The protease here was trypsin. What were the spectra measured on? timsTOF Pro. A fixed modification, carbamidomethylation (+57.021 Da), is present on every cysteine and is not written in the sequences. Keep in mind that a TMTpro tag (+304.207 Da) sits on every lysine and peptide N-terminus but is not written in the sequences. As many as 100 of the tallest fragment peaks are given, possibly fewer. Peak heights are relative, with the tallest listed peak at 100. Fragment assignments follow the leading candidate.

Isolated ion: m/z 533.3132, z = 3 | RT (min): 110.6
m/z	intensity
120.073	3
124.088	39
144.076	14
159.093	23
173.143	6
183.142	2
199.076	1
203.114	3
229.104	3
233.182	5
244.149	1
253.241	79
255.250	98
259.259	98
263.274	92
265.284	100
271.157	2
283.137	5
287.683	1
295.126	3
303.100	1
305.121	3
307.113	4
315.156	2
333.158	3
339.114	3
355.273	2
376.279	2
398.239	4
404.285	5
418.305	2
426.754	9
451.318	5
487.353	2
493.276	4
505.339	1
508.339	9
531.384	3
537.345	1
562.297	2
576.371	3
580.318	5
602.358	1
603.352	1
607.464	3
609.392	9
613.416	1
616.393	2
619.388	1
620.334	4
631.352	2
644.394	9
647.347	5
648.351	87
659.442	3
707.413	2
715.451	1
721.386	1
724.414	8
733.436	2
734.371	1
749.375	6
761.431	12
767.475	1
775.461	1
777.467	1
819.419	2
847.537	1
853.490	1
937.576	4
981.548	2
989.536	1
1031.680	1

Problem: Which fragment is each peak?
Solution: 451.32 is y1; 508.34 is y2; 609.39 is y3; 724.41 is y4; 404.29 is b1; 648.35 is b3; 761.43 is b4; 989.54 is b6; 733.44 is a4

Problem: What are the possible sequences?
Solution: VEDIIDTGK
Estimated confidence: 99%
Next best: none